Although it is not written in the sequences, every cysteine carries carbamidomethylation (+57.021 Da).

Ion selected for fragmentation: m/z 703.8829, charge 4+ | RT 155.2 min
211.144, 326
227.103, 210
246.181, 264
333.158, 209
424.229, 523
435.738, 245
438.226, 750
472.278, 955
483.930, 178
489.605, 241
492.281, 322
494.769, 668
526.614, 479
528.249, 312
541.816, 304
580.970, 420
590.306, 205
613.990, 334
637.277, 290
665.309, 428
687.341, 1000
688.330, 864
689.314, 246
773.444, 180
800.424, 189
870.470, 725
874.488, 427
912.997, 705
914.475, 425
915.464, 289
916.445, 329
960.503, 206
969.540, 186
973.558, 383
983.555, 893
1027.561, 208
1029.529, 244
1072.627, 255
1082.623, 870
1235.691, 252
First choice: M(+15.99)IGLD(-18.01)HPLIPVQHQYVVTSTIPEVK
Assignment confidence: 85%
PTMs: oxidation on M1 and dehydration on D5
Precursor error: +1.1 ppm
Backbone bonds with an ion: 12 of 24
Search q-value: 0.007
Taxon: Mus musculus
Stretches of unproven order: M1-D5, P7-L8, P10-H13, S19-I21, P22-E23, V24-K25
Annotation: 211.144 -> internal PL | 227.103 -> internal PE | 246.181 -> y_2 | 333.158 -> b_6++ | 438.226 -> b_8++ | 472.278 -> y_4 | 483.930 -> b_13+++ | 494.769 -> b_9++ | 526.614 -> b_14+++ | 528.249 -> b_5 | 580.970 -> b_15+++ | 590.306 -> internal PVQHQ | 613.990 -> b_16+++ | 665.309 -> b_6 | 773.444 -> y_7 | 874.488 -> y_8 | 912.997 -> y_16++ | 969.540 -> y_17++ | 973.558 -> y_9 | 1072.627 -> y_10 | 1235.691 -> y_11

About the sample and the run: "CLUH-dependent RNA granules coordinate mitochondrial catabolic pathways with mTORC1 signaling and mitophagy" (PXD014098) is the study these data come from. Species: Mus musculus. Sample conditions: material: primary hepatocytes; genotype: liver-specific Cluh knockout. The protease used was trypsin. Spectra were recorded on Q Exactive using HCD fragmentation.